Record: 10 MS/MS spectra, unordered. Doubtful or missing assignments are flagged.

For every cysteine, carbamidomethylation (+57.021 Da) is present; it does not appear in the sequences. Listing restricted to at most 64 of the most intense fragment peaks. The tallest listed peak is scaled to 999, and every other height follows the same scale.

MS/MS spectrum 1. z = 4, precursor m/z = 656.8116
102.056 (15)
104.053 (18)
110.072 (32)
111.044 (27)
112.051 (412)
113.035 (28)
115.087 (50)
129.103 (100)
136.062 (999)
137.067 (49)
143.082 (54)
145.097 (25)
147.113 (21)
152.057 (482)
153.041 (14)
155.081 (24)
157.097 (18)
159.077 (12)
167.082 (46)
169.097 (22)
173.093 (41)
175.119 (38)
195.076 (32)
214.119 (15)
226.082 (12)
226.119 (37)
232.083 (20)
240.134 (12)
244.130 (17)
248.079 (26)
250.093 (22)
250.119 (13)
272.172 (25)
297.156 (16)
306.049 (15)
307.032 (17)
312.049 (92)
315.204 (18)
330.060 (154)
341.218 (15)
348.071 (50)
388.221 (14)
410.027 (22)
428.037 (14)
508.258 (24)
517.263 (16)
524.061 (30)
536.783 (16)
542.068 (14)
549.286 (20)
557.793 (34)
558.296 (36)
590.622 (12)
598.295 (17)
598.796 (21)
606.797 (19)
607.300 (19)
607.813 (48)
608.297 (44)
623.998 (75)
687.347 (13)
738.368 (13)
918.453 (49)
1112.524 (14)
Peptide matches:
1. AAATAATAS[Phospho]PTEKPSTPKTEDEGPSK picked at isotope +1 (25%)
2. AAATAATASPTEKPST[Phospho]PKTEDEGPSK picked at isotope +1 (20%)
3. AAATAATASPTEKPS[Phospho]TPKTEDEGPSK picked at isotope +1 (5%)
4. AAATAATASPTEKPSTPKT[Phospho]EDEGPSK picked at isotope +1 (5%)
Measured neutral mass: 2623.217 Da (M+1 peak)
Fragment matches, assuming the first: 102.06 -> imm. E, 115.09 -> a2, 129.10 -> y1-H2O, 143.08 -> b2, 147.11 -> y1, 157.10 -> y3-H2O 2+, 214.12 -> b3, 297.16 -> b4-H2O, 388.22 -> y4, 517.26 -> y5, 558.30 -> b7

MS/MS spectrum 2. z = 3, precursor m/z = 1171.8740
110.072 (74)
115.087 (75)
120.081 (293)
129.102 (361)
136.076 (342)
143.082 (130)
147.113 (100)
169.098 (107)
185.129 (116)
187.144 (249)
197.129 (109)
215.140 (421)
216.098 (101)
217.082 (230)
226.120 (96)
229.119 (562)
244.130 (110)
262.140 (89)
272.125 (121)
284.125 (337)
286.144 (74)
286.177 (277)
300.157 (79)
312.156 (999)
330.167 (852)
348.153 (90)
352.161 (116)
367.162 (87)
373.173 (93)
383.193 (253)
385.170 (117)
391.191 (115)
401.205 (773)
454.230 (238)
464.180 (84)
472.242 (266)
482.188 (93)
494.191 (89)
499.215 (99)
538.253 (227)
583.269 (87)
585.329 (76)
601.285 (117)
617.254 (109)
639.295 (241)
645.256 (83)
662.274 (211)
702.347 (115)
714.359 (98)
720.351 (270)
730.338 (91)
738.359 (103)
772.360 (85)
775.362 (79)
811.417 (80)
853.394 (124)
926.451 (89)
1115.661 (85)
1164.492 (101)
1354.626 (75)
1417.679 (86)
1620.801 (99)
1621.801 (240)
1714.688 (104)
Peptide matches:
1. IDTLAAEFPADTNYLYTTYNASSHDVTFEDK picked at isotope +1 (70%)
2. IDTALAEFPADTNYLYTTYNASSHDVTFEDK picked at isotope +1 (5%)
3. IDTLAAEFPADTNYLYTTYN[Deamidated]ASSHDVTFEDK (5%)
4. IDTLAAEFPADTN[Deamidated]YLYTTYNASSHDVTFEDK (5%)
Measured neutral mass: 3512.600 Da (M+1 peak)
Fragment matches, assuming the first: 110.07 -> imm. H, 120.08 -> imm. F, 129.10 -> y1-H2O, 136.08 -> imm. Y, 147.11 -> y1, 229.12 -> b2, 244.13 -> y2-H2O, 262.14 -> y2, 272.13 -> int(AAE), 284.13 -> int(PAD), 286.18 -> int(TLA), 312.16 -> b3-H2O, 330.17 -> b3, 348.15 -> int(AEF), 352.16 -> int(HDV), 373.17 -> y3-H2O, 385.17 -> int(PADT), 401.21 -> int(DTLA), 494.19 -> int(DTNY), 499.22 -> int(PADTN), 538.25 -> y4, 585.33 -> b6, 639.30 -> y5, 662.27 -> int(PADTNY), 714.36 -> b7, 720.35 -> y6-H2O, 738.36 -> y6, 853.39 -> y7

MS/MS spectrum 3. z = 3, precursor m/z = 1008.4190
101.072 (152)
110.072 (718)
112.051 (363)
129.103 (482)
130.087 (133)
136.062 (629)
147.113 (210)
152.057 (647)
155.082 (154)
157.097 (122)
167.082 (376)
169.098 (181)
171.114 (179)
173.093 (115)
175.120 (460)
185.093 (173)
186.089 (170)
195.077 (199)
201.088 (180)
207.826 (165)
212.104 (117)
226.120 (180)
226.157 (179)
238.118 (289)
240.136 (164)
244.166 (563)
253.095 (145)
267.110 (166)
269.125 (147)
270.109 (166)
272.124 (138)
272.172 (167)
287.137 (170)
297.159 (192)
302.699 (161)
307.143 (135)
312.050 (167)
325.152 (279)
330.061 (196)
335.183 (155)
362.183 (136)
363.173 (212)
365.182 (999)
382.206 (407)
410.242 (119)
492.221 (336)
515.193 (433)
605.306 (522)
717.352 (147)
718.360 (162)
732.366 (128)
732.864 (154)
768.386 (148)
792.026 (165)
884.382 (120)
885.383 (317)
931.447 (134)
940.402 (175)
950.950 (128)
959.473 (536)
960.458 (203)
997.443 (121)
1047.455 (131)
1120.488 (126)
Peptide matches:
1. QGTMDPGAHELPGSDTEDHYSDAISS[Phospho]PK picked at isotope +1 (65%)
2. QGTMDPGAHELPGSDTEDHYSDAIS[Phospho]SPK picked at isotope +1 (15%)
3. QGTMDPGAHELPGSDTEDHYS[Phospho]DAISSPK picked at isotope +1 (5%)
From protein: Uncharacterized protein (NCU02809, Q7SEK5)
Measured neutral mass: 3022.235 Da (M+1 peak)
Fragment matches, assuming the first: 101.07 -> a1, 110.07 -> imm. H, 129.10 -> y1-H2O, 130.09 -> y1-NH3, 147.11 -> y1, 157.10 -> y3-H3PO4 2+, 186.09 -> b2, 226.12 -> int(PGA), 226.16 -> y2-H2O, 244.17 -> y2, 269.13 -> b3-H2O, 270.11 -> b3-NH3, 287.14 -> b3, 492.22 -> int(PGAHE), 515.19 -> b5-H2O, 605.31 -> int(PGAHEL), 884.38 -> y8, 885.38 -> y8 isotope, 950.95 -> y18-H3PO4 2+, 1047.46 -> y9, 1120.49 -> b11-NH3

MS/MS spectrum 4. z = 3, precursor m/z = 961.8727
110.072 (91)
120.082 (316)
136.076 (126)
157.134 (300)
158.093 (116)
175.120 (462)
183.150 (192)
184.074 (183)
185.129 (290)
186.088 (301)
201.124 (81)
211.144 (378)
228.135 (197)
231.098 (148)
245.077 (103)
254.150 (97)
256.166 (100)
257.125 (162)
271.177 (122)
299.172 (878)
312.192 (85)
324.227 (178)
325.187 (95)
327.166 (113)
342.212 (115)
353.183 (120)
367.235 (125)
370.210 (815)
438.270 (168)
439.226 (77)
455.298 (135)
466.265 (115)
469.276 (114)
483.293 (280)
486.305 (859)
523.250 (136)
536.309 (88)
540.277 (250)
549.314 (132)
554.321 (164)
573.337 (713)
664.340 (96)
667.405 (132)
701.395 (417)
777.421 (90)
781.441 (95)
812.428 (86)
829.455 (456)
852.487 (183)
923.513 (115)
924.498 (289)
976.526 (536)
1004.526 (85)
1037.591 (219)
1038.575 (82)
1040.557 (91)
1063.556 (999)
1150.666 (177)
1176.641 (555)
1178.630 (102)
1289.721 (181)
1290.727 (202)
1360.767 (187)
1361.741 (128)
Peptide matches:
1. ALNALSTPLITELNAALLSFQQSPTIR picked at isotope +1 (95%)
Modifications: none
Elemental formula: C129H216N34O40
Calculated mass: 2881.5913 Da
From protein: Probable enoyl-CoA hydratase, mitochondrial (NCU06448, Q7RYW9)
Measured neutral mass: 2882.596 Da (M+1 peak)
Fragment matches: 120.08 -> imm. F, 157.13 -> a2, 158.09 -> y1-NH3, 175.12 -> y1, 183.15 -> int(PL-CO), 185.13 -> b2, 186.09 -> int(NA), 201.12 -> int(LS), 211.14 -> int(PL), 228.14 -> int(LN), 231.10 -> int(TE), 256.17 -> int(AAL), 257.13 -> int(QQ), 271.18 -> a3, 299.17 -> b3, 312.19 -> int(TPL), 324.23 -> int(PLI), 342.21 -> a4, 353.18 -> b4-NH3, 370.21 -> b4, 455.30 -> a5, 466.27 -> b5-NH3, 469.28 -> y4-NH3, 483.29 -> b5, 486.31 -> y4, 554.32 -> int(PLITE), 573.34 -> y5, 667.41 -> int(PLITEL), 701.40 -> y6, 812.43 -> y7-NH3, 829.46 -> y7, 976.53 -> y8, 1063.56 -> y9, 1176.64 -> y10, 1289.72 -> y11, 1290.73 -> y11 isotope, 1360.77 -> y12

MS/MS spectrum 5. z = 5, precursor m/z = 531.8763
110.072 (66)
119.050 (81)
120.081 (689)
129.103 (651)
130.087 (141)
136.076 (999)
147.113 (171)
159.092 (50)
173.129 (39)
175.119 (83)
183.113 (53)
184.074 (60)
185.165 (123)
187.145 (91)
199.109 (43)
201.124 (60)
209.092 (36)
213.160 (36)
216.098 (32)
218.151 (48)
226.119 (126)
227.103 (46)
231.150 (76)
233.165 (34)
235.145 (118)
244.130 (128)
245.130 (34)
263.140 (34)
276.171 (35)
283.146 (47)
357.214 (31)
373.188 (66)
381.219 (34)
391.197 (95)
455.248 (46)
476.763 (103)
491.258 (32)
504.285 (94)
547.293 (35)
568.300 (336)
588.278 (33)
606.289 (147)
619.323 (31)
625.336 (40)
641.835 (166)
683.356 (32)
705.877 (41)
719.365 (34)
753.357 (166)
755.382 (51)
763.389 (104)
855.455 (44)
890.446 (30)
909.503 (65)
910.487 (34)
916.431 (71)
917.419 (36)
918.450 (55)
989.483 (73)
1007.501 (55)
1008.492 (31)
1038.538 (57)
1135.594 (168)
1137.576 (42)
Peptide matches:
1. KFNTDFYVLDKFPEGARPFYAK picked at isotope +2 (99%)
Modifications: none
Elemental formula: C128H181N29O33
Calculated mass: 2652.3377 Da
From protein: Aspartate--tRNA ligase, cytoplasmic (NCU00915, Q7SFD2)
Measured neutral mass: 2654.345 Da (M+2 peak)
Fragment matches: 120.08 -> imm. F, 129.10 -> y1-H2O, 130.09 -> y1-NH3, 136.08 -> imm. Y, 147.11 -> y1, 185.17 -> int(VL-CO), 199.11 -> int(PE-CO), 201.12 -> y2-NH3, 209.09 -> int(PE-H2O), 213.16 -> int(VL), 216.10 -> int(NT), 218.15 -> y2, 227.10 -> int(PE), 235.15 -> int(YV-CO), 244.13 -> int(DK), 245.13 -> int(FP), 263.14 -> int(YV), 276.17 -> b2, 357.21 -> int(LDK), 373.19 -> b3-NH3, 381.22 -> y3, 391.20 -> int(DKF), 455.25 -> y8 2+, 491.26 -> b4, 504.29 -> int(LDKF), 568.30 -> y10 2+, 588.28 -> b5-H2O, 606.29 -> b5, 625.34 -> y5, 641.84 -> y11 2+, 683.36 -> y17 3+, 705.88 -> y12 2+, 753.36 -> b6, 755.38 -> y19 3+, 763.39 -> y13 2+, 909.50 -> y8, 916.43 -> b7, 1038.54 -> y9, 1135.59 -> y10

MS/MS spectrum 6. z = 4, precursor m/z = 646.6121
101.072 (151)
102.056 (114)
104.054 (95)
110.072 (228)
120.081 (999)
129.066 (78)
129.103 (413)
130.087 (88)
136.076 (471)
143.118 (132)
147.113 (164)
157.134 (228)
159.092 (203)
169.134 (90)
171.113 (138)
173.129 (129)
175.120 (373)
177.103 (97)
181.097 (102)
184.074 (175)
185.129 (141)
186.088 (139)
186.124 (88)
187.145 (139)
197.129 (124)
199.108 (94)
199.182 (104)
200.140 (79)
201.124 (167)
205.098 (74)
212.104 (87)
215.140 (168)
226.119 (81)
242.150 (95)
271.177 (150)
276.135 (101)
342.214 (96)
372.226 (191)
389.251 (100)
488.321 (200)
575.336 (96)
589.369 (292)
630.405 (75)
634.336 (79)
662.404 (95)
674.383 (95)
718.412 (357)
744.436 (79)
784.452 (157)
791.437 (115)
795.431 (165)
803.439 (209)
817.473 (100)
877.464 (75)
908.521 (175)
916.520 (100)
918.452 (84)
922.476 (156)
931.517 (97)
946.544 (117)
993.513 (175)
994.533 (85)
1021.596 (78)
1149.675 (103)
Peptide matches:
1. LKLQDHVTTIPTVGFNVETVTLR picked at isotope +2 (80%)
2. LKLQDHVTTIPTVGFN[Deamidated]VETVTLR picked at isotope +1 (10%)
From protein: ADP-ribosylation factor 6 (NCU07173, Q1K5W4)
Measured neutral mass: 2582.419 Da (M+2 peak)
Fragment matches, assuming the first: 101.07 -> imm. Q, 102.06 -> imm. E, 110.07 -> imm. H, 120.08 -> imm. F, 169.13 -> b3-H2O 2+, 175.12 -> y1, 186.12 -> y3-H2O 2+, 271.18 -> y2-NH3, 372.23 -> y3-NH3, 389.25 -> y3, 488.32 -> y4, 575.34 -> b10 2+, 589.37 -> y5, 674.38 -> b12 2+, 718.41 -> y6, 817.47 -> y7, 931.52 -> y8, 1149.68 -> b10

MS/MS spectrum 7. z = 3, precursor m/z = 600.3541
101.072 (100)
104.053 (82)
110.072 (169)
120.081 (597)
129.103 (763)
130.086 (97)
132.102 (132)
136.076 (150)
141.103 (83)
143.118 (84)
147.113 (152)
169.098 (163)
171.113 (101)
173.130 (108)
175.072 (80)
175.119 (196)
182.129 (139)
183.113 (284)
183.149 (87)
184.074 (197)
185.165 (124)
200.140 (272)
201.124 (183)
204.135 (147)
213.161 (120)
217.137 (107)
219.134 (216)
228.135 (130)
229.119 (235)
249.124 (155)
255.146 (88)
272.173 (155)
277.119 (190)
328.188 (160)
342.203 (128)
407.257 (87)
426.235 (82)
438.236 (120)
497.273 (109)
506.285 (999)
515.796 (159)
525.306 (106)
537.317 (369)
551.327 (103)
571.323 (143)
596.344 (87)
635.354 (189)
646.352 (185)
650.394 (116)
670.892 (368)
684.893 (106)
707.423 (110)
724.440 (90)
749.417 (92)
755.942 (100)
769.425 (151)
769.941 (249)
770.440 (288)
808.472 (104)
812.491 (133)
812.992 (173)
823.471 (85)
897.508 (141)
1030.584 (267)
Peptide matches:
1. QVLDLVVPALKDPHPR picked at isotope +2 (90%)
Modifications: none
Elemental formula: C82H137N23O22
Calculated mass: 1796.0309 Da
From protein: Importin subunit beta-3 (NCU02357, Q7S4W9)
Measured neutral mass: 1798.040 Da (M+2 peak)
Fragment matches: 101.07 -> a1, 110.07 -> imm. H, 175.12 -> y1, 200.14 -> a2, 228.14 -> b2, 255.15 -> y2-NH3, 272.17 -> y2, 328.19 -> int(VLD), 342.20 -> int(LDL), 438.24 -> b4-H2O, 506.29 -> y4, 515.80 -> y9 2+, 525.31 -> int(PALKD), 551.33 -> b5-H2O, 650.39 -> b6-H2O, 1030.58 -> y9

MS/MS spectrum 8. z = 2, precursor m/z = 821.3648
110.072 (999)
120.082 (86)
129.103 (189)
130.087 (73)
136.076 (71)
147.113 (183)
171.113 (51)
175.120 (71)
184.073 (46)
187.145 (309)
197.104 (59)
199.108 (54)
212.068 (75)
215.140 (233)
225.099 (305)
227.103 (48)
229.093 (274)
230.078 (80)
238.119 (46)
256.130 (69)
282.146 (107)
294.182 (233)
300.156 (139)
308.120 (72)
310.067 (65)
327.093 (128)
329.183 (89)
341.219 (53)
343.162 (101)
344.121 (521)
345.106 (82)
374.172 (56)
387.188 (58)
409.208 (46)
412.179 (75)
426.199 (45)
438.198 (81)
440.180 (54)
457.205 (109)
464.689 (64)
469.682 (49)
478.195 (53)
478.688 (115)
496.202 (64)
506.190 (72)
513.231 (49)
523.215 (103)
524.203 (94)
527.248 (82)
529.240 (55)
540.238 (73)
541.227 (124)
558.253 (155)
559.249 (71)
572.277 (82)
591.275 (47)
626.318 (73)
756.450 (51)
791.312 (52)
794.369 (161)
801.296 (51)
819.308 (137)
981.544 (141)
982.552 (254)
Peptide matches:
1. HSMENGYHLYDFK picked at isotope +1 (99%)
Modifications: none
Elemental formula: C74H101N19O22S
Calculated mass: 1639.7089 Da
From protein: Eukaryotic translation initiation factor 3 subunit B (prt-1, Q7S464)
Measured neutral mass: 1640.715 Da (M+1 peak)
Fragment matches: 110.07 -> imm. H, 120.08 -> imm. F, 129.10 -> y1-H2O, 130.09 -> y1-NH3, 136.08 -> imm. Y, 147.11 -> y1, 197.10 -> a2, 225.10 -> b2, 294.18 -> y2, 409.21 -> y3, 469.68 -> b8-H2O 2+, 478.69 -> b8 2+, 529.24 -> int(HLYD), 572.28 -> y4, 791.31 -> a7, 801.30 -> b7-H2O, 819.31 -> b7

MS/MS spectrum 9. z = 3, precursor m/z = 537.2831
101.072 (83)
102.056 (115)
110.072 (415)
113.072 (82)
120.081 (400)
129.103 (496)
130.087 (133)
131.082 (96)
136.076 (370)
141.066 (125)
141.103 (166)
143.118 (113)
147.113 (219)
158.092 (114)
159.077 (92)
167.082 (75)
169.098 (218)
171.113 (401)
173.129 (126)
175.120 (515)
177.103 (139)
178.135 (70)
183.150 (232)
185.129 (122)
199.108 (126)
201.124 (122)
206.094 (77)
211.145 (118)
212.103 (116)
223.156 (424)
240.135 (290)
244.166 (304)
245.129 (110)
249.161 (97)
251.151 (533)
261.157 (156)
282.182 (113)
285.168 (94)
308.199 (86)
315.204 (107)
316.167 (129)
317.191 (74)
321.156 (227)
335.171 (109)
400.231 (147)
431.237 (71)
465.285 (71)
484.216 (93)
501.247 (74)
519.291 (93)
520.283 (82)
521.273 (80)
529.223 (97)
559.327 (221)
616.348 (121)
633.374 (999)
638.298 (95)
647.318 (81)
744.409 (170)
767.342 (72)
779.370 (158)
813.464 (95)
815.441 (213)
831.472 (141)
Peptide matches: unknown
Measured neutral mass: 1608.827 Da

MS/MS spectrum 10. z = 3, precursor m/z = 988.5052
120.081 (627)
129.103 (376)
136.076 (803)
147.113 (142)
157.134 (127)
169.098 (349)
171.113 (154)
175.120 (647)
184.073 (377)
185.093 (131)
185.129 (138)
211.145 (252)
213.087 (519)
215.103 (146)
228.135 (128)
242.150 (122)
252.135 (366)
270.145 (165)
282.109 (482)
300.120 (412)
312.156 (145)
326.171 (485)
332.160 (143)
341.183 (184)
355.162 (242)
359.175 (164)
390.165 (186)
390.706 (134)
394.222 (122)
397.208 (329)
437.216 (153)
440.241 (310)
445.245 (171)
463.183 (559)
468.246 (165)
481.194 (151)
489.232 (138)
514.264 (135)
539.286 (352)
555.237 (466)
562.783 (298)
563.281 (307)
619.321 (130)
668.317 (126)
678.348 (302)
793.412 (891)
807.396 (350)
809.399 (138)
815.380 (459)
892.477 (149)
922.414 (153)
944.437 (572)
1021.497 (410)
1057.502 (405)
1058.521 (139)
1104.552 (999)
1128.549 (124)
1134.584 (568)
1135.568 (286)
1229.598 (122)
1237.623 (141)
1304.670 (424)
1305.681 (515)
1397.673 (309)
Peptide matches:
1. VDIPPTISHFVMNLPATAIEFLGCYR picked at isotope +2 (75%)
2. VDIPPTISHFVMN[Deamidated]LPATAIEFLGCYR picked at isotope +1 (10%)
From protein: tRNA (guanine(37)-N(1))-methyltransferase (trm5, F5HAU9)
Measured neutral mass: 2962.494 Da (M+2 peak)
Fragment matches, assuming the first: 120.08 -> imm. F, 136.08 -> imm. Y, 175.12 -> y1, 215.10 -> b2, 252.14 -> int(PAT-H2O), 270.15 -> int(PAT), 326.17 -> int(DIP), 341.18 -> int(PATA), 359.18 -> int(MNL), 481.19 -> y3-NH3, 555.24 -> y4, 668.32 -> y5, 815.38 -> y6, 944.44 -> y7, 1057.50 -> y8, 1104.55 -> y19-H2O 2+, 1128.55 -> y9, 1229.60 -> y10, 1397.67 -> y12

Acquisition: Sample origin: Neurospora crassa. The digestion used trypsin. The peptides were measured on Q Exactive.